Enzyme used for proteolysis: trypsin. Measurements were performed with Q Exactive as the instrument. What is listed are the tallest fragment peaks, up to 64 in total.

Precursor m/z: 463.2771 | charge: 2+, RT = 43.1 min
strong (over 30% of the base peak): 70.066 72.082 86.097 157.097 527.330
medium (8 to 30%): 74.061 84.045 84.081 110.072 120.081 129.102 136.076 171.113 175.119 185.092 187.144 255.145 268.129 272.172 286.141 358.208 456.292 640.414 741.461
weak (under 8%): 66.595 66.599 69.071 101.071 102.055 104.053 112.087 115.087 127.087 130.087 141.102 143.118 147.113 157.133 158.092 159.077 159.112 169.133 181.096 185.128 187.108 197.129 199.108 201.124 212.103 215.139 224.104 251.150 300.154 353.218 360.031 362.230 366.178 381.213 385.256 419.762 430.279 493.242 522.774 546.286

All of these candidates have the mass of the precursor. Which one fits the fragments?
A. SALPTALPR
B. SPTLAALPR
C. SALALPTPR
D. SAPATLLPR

Option B: SPTLAALPR.

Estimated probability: 0.99
Ions assigned:
- imm(P), 70.066
- imm(T), 74.061
- imm(L/I), 86.097
- imm(R-NH3), 112.087
- a2, 157.097
- internal LA-CO, 157.133
- y1-NH3, 158.092
- internal PT-CO, 171.113
- y1, 175.119
- internal PT-H2O, 181.096
- b2, 185.092
- internal LA, 185.128
- internal TL-CO, 187.144
- internal TL-H2O, 197.129
- internal PT, 199.108
- internal TL, 215.139
- y2-NH3, 255.145
- b3-H2O, 268.129
- y2, 272.172
- b3, 286.141
- internal AALP, 353.218
- y7-H2O^2+, 362.230
- b4-H2O, 381.213
- y3, 385.256
- y8^2+, 419.762
- y4, 456.292
- y5, 527.330
- y6, 640.414
- y7, 741.461